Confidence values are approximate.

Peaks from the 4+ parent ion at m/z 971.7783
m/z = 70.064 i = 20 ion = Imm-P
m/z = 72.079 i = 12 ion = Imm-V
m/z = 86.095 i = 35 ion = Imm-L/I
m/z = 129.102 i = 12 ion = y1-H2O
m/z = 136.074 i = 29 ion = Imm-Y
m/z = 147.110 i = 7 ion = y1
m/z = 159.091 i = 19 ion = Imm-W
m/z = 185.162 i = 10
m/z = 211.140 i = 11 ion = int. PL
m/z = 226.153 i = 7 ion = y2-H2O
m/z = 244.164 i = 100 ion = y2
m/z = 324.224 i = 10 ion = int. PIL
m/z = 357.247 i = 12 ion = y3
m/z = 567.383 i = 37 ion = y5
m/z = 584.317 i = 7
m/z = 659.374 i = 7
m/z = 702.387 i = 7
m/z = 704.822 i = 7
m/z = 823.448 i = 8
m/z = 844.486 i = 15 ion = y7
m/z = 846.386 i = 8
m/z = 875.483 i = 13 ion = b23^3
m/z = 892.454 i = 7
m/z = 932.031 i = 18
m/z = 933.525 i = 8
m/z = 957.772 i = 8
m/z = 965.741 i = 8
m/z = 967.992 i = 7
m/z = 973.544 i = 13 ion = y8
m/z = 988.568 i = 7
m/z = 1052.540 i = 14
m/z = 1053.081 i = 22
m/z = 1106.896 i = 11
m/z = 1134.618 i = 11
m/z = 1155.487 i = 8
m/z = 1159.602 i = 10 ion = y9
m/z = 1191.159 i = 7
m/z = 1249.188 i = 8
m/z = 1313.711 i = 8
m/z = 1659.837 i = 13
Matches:
1. VPVLVHHNKPLAESQVILEYIDETWENYPILPK - 0.90
Mods: none; Formula: C182H279N43O51; Theoretical neutral mass: 3883.0560 Da; Precursor error: +7.2 ppm; Matched intensity: 62%; Bonds covered: 8 of 32; From protein: glutathione transferase (L484_023665, W9S5P8); Protein positions: 54-86; Measured neutral mass: 3883.084 Da

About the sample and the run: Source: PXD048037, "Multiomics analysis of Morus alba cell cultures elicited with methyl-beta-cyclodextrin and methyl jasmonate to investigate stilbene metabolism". Source organism: Morus alba. Sample conditions: material: suspension culture cells; extract: total protein, phenol extraction, tryptic digest. The enzyme used for digestion was trypsin. MS2 spectra: CID, acquired on 6550 iFunnel Q-TOF LC/MS.